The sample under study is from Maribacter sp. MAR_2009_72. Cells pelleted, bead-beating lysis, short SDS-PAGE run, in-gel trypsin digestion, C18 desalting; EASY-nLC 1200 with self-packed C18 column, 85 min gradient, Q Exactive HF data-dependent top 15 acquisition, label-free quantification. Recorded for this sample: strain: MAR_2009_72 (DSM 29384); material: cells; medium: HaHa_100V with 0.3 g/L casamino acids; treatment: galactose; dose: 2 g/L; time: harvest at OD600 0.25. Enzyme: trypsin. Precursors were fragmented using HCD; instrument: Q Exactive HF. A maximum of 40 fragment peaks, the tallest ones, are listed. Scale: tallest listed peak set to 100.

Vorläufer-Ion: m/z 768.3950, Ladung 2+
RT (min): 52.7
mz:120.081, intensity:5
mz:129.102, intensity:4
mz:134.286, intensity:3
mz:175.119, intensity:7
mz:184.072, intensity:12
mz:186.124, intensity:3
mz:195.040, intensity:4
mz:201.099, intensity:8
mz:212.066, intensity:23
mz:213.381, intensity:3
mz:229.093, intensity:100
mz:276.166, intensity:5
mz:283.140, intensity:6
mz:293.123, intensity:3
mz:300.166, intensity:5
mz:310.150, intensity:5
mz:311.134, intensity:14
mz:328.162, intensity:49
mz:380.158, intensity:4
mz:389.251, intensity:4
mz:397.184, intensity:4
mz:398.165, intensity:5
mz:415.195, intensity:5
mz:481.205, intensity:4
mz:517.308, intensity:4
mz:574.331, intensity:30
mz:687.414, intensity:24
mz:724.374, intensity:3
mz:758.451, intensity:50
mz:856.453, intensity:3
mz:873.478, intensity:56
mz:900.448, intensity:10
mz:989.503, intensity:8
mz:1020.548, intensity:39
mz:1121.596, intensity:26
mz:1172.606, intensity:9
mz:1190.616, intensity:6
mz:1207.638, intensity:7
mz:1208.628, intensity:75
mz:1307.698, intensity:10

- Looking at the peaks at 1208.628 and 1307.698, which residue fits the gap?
  gap=99.070; residue=valine (V); residue mass=99.068

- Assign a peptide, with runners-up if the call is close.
  NNVSTFN(deam)AIGGALTR, 99%

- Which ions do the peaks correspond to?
  120.081 imm. F, 175.119 y1, 201.099 a2, 212.066 b2-NH3, 229.093 b2, 276.166 y2, 300.166 a3, 310.150 b3-H2O, 311.134 b3-NH3, 328.162 b3, 389.251 y3, 397.184 b4-H2O, 398.165 b4-NH3, 415.195 b4, 517.308 y5, 574.331 y6, 687.414 y7, 758.451 y8, 856.453 y9-NH3, 873.478 y9, 1020.548 y10, 1121.596 y11, 1190.616 y12-H2O, 1208.628 y12, 1307.698 y13

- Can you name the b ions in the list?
  b2, b3 and b4.

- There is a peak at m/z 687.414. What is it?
  You are looking at y7 at m/z 687.414, which corresponds to the last 7 residues (IGGALTR), charge 1+.

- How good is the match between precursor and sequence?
  Computed m/z 768.3943, giving +1.0 ppm error.

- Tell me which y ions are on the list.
  y1, y2, y3, y5, y6, y7, y8, y9, y10, y11, y12 and y13.